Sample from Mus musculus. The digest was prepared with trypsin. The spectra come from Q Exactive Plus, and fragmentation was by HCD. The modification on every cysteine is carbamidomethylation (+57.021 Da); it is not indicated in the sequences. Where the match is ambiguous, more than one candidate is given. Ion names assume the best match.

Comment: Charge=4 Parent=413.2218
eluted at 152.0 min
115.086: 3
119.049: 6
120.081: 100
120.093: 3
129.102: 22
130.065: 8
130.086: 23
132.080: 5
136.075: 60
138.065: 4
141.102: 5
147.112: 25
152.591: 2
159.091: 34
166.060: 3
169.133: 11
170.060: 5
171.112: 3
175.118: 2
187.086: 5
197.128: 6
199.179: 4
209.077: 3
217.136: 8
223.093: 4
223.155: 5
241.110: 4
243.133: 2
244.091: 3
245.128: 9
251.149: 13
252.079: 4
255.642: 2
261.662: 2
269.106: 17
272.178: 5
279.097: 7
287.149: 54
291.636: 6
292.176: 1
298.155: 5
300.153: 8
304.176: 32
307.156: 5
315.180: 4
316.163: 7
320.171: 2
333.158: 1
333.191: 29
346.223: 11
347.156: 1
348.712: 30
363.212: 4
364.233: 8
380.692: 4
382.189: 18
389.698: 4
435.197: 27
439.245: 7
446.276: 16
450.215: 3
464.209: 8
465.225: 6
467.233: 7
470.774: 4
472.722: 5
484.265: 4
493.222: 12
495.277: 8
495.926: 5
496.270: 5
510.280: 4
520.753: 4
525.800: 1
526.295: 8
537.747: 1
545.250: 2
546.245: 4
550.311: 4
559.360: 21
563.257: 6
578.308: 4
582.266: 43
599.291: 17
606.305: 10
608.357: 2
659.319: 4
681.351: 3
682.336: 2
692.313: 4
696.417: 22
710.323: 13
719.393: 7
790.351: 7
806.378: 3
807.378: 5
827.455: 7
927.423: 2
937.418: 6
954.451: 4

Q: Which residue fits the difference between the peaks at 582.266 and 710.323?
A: Spacing 128.057 -> glutamine (Q), residue mass 128.059.

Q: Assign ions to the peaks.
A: 147.112 (y1) | 333.191 (y2) | 446.276 (y3) | 559.360 (y4) | 696.417 (y5) | 348.712 (y5(2+)) | 827.455 (y6) | 470.774 (y7(2+)) | 304.176 (b2) | 152.591 (b2(2+)) | 582.266 (b4) | 291.636 (b4(2+)) | 710.323 (b5) | 954.451 (b7) | 129.102 (y1-18) | 130.086 (y1-17) | 315.180 (y2-18) | 316.163 (y2-17) | 526.295 (y8-17(2+)) | 287.149 (b2-17) | 450.215 (b3-17) | 692.313 (b5-18) | 347.156 (b5-17(2+)) | 806.378 (b6-17) | 937.418 (b7-17) | 537.747 (b8-17(2+)) | 439.245 (a3) | 223.155 (int. HL-28) | 241.110 (int. MH-28) | 244.091 (int. DQ) | 251.149 (int. HL) | 269.106 (int. MH) | 279.097 (int. YD) | 292.176 (int. RY-28) | 320.171 (int. RY) | 364.233 (int. HLL) | 382.189 (int. LMH) | 435.197 (int. RYD) | 495.277 (int. LMHL) | 550.311 (int. HLLW) | 563.257 (int. RYDQ) | 120.081 (Imm-F) | 136.075 (Imm-Y) | 159.091 (Imm-W)

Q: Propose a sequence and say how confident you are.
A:
1. FRYDQLMHLLWK 99%

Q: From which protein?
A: NADH-ubiquinone oxidoreductase chain 1 (Mtnd1, P03888), residues 280 to 291; the same sequence is also encoded elsewhere (other genes: 2).

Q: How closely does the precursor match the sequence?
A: Error in ppm: +2.0 (calculated m/z 413.2210).

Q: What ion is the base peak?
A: That peak, m/z 120.081, is Imm-F: the immonium ion of phenylalanine.

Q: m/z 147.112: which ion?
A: For m/z 147.112, the assignment is y1: the last residue (K), charge 1+.